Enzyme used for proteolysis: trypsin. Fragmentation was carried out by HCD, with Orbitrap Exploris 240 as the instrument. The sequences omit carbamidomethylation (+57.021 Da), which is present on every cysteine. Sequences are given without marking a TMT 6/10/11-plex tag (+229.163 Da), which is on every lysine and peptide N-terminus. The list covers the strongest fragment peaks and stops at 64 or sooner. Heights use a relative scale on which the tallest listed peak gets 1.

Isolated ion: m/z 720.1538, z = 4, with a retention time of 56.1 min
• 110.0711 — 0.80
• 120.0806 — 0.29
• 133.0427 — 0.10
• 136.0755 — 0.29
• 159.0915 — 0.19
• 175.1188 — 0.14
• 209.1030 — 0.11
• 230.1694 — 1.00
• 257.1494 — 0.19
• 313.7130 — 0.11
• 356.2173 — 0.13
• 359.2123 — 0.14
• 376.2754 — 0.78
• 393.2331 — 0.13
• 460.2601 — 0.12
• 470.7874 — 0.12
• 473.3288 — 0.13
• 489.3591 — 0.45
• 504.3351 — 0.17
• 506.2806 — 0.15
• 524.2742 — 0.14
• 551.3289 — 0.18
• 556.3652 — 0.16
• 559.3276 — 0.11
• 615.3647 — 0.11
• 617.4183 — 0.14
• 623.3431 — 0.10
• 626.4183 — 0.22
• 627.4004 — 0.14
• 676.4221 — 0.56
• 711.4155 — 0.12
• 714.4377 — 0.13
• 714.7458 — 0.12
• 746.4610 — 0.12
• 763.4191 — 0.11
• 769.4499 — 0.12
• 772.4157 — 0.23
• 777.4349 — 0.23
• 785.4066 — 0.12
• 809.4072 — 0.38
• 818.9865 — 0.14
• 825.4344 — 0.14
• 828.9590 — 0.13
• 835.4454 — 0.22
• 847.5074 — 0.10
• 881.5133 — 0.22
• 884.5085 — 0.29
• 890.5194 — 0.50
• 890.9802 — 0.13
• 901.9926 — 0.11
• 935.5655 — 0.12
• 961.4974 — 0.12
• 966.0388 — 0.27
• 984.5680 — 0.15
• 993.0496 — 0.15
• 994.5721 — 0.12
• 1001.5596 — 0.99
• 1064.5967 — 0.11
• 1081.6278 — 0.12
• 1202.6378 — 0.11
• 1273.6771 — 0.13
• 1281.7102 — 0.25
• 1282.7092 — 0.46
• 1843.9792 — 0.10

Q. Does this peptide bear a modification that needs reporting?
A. None.

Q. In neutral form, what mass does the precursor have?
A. 2876.586 Da, obtained as 4 × (m/z − 1.00728).

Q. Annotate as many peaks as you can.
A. 376.2754 y1+ +K, 489.3591 y2+ +L, 626.4183 y3+ +H, 313.7130 y3++, 984.5680 y6+ +TQE, 559.3276 y13+++, 556.3652 b3+ +INV, 627.4004 b4+ +A, 714.4377 b5+ +S, 961.4974 b7+ +CS, 1202.6378 b10+ +LGA, 1273.6771 b11+ +A, 890.9802 b16++, 825.4344 b15-H2O++, 110.0711 H immonium, 133.0427 C(cam) immonium, 230.1694 cleaved tag

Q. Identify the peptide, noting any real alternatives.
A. INVASCSLGAAHASVILTQEHLK [0.99]

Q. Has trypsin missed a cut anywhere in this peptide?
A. None present.

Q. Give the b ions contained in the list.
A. b3, b4, b5, b7, b10, b11 and b16.